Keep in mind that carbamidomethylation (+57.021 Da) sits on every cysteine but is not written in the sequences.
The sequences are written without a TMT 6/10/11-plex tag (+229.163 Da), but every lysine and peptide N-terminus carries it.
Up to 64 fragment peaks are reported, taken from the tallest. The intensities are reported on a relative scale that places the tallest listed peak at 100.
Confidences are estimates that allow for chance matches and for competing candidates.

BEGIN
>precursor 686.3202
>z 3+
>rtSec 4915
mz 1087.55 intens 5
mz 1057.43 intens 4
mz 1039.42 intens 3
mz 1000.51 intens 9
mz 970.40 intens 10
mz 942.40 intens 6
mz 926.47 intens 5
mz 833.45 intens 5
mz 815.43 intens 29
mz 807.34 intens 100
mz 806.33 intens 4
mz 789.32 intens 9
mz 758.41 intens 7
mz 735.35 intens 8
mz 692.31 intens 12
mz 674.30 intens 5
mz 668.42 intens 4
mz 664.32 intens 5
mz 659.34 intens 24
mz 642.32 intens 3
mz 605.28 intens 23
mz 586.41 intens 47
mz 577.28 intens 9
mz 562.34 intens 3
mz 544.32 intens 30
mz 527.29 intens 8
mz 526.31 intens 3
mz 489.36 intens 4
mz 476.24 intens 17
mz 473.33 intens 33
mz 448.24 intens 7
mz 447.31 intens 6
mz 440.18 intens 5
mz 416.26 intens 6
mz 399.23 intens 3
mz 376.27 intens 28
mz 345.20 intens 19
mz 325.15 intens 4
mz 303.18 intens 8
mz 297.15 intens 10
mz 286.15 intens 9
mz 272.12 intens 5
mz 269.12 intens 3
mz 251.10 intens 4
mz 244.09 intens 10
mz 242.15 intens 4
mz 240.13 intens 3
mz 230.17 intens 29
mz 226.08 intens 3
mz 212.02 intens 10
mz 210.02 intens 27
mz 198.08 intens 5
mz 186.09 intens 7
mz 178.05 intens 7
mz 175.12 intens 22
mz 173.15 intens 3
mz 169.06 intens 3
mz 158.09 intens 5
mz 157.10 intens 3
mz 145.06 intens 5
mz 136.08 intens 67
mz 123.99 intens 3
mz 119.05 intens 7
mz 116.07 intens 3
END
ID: DMESDYSGQGVDQLQR
Reliability: 0.99
Competing matches: nothing close
Mods: only the fixed ones
Formula: C81[13C]4H134N23[15N]O33S
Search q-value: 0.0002
Protein match: Thymidylate synthase (TYMS, P04818)
Observed mass: 2055.939 Da
Residues whose order the peaks leave open: G8-Q9
Explained peaks: 136.08 [immonium Y], 145.06 [internal-SG], 157.10 [internal-GV], 158.09 [y1-NH3], 175.12 [y1], 186.09 [internal-GQ], 230.17 [tag ion], 242.15 [internal-QL], 244.09 [internal-DQ], 251.10 [internal-YS], 272.12 [internal-GVD], 286.15 [y2-NH3], 303.18 [y2], 345.20 [b1], 399.23 [y3-NH3], 416.26 [y3], 448.24 [a2], 476.24 [b2], 526.31 [y4-H2O], 527.29 [y4-NH3], 544.32 [y4], 577.28 [a3], 605.28 [b3], 642.32 [y5-NH3], 659.34 [y5], 664.32 [a4], 674.30 [b4-H2O], 692.31 [b4], 758.41 [y6], 789.32 [b5-H2O], 807.34 [b5], 815.43 [y7], 926.47 [y8-NH3], 942.40 [a6], 970.40 [b6], 1000.51 [y9], 1039.42 [b7-H2O], 1057.43 [b7], 1087.55 [y10]

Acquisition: The sample was taken from Homo sapiens. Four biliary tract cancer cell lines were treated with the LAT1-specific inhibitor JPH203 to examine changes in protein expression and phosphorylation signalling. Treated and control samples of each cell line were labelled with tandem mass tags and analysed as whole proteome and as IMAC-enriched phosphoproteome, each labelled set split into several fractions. The sample: strain: KKU-055; material: biliary tract cancer cells; extract: whole proteome. For digestion, trypsin was used. Source instrument: Q Exactive.